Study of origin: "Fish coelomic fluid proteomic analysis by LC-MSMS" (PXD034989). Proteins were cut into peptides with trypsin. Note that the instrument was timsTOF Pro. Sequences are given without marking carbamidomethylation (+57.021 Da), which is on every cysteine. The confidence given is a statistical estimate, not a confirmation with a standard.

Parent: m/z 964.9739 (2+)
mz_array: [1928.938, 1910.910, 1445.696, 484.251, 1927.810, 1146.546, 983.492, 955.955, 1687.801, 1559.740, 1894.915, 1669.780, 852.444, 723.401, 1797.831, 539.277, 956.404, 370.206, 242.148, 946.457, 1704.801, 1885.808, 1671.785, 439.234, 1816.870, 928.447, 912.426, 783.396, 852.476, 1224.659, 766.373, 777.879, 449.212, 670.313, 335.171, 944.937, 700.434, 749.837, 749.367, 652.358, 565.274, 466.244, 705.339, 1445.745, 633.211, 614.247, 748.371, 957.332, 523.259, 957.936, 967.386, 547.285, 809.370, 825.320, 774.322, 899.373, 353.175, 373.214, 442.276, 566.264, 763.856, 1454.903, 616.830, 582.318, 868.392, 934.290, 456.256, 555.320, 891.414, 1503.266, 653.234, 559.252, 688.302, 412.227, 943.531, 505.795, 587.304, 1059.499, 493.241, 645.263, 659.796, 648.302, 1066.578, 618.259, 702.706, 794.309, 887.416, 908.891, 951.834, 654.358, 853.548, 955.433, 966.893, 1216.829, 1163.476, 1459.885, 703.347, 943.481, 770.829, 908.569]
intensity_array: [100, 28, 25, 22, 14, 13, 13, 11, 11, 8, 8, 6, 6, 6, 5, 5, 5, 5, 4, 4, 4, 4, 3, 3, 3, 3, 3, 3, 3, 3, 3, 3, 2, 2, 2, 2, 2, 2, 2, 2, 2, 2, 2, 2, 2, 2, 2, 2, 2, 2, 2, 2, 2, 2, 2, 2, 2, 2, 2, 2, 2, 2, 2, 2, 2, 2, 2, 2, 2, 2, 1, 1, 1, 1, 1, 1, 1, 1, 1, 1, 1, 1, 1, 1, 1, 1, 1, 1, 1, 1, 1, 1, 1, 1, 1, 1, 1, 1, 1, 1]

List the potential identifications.
LQQNPTTYMEALQTYK (0.99)

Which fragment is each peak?
ion	m/z
p	1928.94
y_12	1445.70
b_4	484.25
y_9	1146.55
y_8	983.49
p-18^2+	955.96
y_14	1687.80
y_13	1559.74
y_14-18	1669.78
y_7	852.44
y_6	723.40
y_15-18	1797.83
y_4	539.28
b_3	370.21
b_2	242.15
b_8	946.46
b_8-18	928.45
b_7	783.40
b_7-17	766.37
y_5	652.36
y_9-17^2+	565.27
b_4-18	466.24
b_3-17	353.18
a_4	456.26
b_9-18	1059.50